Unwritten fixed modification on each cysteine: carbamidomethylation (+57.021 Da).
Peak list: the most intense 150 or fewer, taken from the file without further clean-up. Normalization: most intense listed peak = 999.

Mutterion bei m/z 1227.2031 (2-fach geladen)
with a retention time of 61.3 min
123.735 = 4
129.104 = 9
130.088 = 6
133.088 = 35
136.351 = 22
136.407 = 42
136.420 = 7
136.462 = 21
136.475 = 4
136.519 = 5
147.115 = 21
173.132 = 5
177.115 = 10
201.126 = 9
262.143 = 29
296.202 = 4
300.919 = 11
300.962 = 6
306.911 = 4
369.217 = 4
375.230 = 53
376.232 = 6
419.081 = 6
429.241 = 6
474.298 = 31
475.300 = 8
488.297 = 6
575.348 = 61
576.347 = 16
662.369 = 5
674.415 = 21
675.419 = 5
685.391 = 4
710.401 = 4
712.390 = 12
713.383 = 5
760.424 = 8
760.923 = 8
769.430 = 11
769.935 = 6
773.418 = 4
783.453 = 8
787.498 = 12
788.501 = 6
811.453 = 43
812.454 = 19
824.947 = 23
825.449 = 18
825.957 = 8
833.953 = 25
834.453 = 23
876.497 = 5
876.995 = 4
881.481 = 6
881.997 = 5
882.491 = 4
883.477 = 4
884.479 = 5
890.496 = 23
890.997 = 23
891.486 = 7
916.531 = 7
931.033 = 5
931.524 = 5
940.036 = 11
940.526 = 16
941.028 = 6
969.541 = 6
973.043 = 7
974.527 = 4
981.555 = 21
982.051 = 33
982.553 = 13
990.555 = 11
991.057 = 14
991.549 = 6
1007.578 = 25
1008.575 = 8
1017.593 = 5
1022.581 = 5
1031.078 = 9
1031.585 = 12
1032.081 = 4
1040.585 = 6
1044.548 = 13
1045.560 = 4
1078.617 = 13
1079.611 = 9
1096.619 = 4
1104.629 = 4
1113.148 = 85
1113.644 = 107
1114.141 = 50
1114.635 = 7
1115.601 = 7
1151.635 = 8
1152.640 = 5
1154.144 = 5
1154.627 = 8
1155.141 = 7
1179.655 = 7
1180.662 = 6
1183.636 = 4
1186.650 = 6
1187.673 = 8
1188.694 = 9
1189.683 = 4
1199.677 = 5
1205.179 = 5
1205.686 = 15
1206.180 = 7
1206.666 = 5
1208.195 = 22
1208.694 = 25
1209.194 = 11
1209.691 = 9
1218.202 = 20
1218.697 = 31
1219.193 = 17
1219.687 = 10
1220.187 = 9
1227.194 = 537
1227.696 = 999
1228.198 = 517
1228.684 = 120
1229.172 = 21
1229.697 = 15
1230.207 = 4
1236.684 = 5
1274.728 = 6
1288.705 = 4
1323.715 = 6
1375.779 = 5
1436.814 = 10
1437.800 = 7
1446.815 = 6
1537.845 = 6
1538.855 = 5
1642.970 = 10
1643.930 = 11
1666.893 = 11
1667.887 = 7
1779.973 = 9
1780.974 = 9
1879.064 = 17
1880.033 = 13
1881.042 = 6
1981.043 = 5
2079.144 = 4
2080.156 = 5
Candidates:
1. LDGAAQRVPVATGSLTELVTVLDK 0.99
Modified residues: none
Formula: C107H185N29O36
Calculated monoisotopic mass: 2452.3537 Da
Precursor mass error: +15.5 ppm
Explained intensity: 84%
Backbone bonds with an ion: 17 of 23
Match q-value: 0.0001
Order not fixed by the main ion series: L1-D2, G3-R7, P9-V10
Interpreted peaks: 129.104: y1-H2O, 130.088: y1-NH3, 147.115: y1, 201.126: a2, 262.143: y2, 296.202: int. VPV, 369.217: int. PVAT, 375.230: y3, 376.232: y3 M+1, 429.241: int. TVLD, 474.298: y4, 475.300: y4 M+1, 575.348: y5, 576.347: y5 M+1, 662.369: b14++, 674.415: y6, 675.419: y6 M+1, 710.401: b15-NH3++, 712.390: b7, 760.424: b16-H2O++, 760.923: b16-NH3++, 769.430: b16++, 769.935: b16++ M+1, 783.453: a8, 787.498: y7, 788.501: y7 M+1, 811.453: b8, 812.454: b8 M+1, 824.947: b17-H2O++, 825.449: b17-H2O++ M+1, 825.957: b17-H2O++ M+2, 833.953: b17++, 834.453: b17++ M+1, 881.481: b18-H2O++, 890.496: b18++, 890.997: b18++ M+1, 891.486: b9-NH3, 931.033: b19-H2O++, 940.036: b19++, 981.555: b20-H2O++, 982.051: b20-NH3++, 982.553: b20-NH3++ M+1, 990.555: b20++, 991.057: b20++ M+1, 1007.578: b10, 1008.575: b10 M+1, 1017.593: y9, 1031.078: b21-H2O++, 1031.585: b21-H2O++ M+1, 1032.081: b21-H2O++ M+2, 1040.585: y20-NH3++, 1078.617: b11, 1079.611: b11 M+1, 1096.619: b22++, 1104.629: y22-NH3++, 1113.148: y22++, 1113.644: y22++ M+1, 1114.141: y22++ M+2, 1114.635: y22++ M+3, 1154.144: b23++, 1179.655: b12, 1180.662: b12 M+1, 1208.694: a13, 1209.691: a13 M+1, 1218.202: precursor-H2O++, 1218.697: precursor-H2O++ M+1, 1219.193: precursor-H2O++ M+2, 1219.687: precursor-H2O++ M+3, 1227.194: precursor++, 1227.696: precursor++ M+1, 1228.198: precursor++ M+2, 1236.684: b13, 1274.728: y12, 1323.715: b14, 1375.779: y13, 1436.814: b15, 1446.815: y14, 1537.845: b16, 1538.855: b16 M+1, 1642.970: y16, 1666.893: b17, 1667.887: b17 M+1, 1779.973: b18, 1780.974: b18 M+1, 1879.064: b19, 2079.144: b21, 2080.156: b21 M+1

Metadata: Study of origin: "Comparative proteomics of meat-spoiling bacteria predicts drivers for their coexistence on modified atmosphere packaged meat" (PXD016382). Experimental condition: material: bacterial cells; medium: meat simulation medium; time: exponential growth phase. Digest: trypsin. Tandem mass spectra were obtained on Q Exactive HF-X by means of HCD fragmentation.